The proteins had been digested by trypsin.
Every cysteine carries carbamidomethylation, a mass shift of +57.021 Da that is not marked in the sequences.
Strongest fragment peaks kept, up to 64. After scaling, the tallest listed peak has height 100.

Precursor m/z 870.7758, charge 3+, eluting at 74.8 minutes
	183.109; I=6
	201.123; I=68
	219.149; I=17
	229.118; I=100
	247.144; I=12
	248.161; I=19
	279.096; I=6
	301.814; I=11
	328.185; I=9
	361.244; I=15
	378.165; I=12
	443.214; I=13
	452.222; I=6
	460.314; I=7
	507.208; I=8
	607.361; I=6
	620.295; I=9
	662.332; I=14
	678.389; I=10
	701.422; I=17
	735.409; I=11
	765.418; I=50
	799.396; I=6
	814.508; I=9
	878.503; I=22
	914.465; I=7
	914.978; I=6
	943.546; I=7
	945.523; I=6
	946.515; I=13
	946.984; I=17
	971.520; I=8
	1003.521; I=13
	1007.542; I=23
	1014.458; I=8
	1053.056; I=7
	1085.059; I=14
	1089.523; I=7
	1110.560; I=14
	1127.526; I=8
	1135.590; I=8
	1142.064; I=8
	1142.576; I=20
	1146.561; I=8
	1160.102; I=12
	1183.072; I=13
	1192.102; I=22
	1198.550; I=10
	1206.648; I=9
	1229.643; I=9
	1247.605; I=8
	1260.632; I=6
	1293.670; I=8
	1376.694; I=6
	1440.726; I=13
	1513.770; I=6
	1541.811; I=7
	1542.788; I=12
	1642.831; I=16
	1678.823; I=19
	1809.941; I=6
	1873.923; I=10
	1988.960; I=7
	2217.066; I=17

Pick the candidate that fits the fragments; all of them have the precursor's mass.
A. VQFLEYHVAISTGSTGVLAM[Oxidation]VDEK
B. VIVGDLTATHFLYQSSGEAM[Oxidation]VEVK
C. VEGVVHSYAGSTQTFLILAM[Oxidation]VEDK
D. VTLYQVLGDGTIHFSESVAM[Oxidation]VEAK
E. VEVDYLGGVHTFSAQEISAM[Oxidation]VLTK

Select E (VEVDYLGGVHTFSAQEISAM[Oxidation]VLTK). In terms of matched b and y ions, the counts are 3 for A, 2 for B, 2 for C, 1 for D and 17 for E.

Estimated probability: 99%
Annotated peaks: a_2 at 201.123, b_2 at 229.118, y_2 at 248.161, internal DY at 279.096, b_3 at 328.185, y_3 at 361.244, internal VDY at 378.165, b_4 at 443.214, y_4 at 460.314, internal EVDY at 507.208, y_6 at 678.389, y_7-CH4SO at 701.422, y_7 at 765.418, y_8-CH4SO at 814.508, y_8 at 878.503, b_9-H2O at 914.465, y_9-CH4SO at 943.546, y_9 at 1007.542, y_10 at 1135.590, y_21++ at 1142.064, y_21++ 13C at 1142.576, y_22-NH3++ at 1183.072, y_11 at 1206.648, y_23-NH3++ at 1247.605, y_12 at 1293.670, y_13 at 1440.726, y_14 at 1541.811, y_15 at 1678.823, y_18-H2O at 1873.923